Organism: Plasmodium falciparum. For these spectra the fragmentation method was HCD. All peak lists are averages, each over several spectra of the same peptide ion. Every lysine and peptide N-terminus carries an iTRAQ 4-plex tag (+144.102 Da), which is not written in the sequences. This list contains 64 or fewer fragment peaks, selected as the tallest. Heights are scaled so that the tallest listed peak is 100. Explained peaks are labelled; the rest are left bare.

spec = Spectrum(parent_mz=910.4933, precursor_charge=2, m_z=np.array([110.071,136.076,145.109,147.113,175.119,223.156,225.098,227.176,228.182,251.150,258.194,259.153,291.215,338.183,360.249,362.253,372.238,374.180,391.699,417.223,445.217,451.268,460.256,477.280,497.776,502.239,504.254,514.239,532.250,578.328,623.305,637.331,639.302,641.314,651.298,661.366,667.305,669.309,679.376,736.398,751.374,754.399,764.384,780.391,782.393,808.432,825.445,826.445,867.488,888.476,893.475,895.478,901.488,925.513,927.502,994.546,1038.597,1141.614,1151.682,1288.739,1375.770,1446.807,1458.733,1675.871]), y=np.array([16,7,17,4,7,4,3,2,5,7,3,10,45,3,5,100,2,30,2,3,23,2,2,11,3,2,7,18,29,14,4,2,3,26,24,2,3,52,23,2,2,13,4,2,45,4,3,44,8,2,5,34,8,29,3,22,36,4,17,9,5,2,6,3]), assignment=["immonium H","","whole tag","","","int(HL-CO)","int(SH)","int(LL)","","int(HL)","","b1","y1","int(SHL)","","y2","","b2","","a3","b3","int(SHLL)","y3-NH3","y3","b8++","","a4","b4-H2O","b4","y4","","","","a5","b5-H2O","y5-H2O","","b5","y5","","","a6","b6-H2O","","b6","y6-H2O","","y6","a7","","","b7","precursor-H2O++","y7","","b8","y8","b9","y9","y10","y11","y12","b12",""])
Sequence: NDASHLLVFTTDAK
Confidence in the match: 99%
Alternatives: none found
Bonds covered: 13 of 13
Order not shown by the fragments: none